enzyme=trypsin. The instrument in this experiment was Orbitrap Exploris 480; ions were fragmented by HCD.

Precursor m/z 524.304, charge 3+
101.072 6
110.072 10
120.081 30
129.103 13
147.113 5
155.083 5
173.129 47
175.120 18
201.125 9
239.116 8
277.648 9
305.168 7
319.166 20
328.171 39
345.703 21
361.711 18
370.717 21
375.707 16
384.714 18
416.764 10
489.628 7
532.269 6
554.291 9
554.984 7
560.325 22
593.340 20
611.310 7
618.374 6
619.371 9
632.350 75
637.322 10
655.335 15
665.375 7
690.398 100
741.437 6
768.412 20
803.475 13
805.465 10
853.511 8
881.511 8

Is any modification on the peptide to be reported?
No, there is none to report.

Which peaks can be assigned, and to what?
110.072 -> imm(H), 120.081 -> imm(F), 155.083 -> internal PG, 175.120 -> y1, 239.116 -> internal HT, 277.648 -> b4++, 319.166 -> b5-H2O++, 328.171 -> b5++, 345.703 -> y6++, 375.707 -> b6-H2O++, 384.714 -> b6++, 554.291 -> b4, 593.340 -> y5, 637.322 -> b5-H2O, 655.335 -> b5, 690.398 -> y6, 768.412 -> b6, 803.475 -> y7, 853.511 -> a7, 881.511 -> b7

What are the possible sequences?
1. RPYHTIIPGFLTR (very strong, 99%)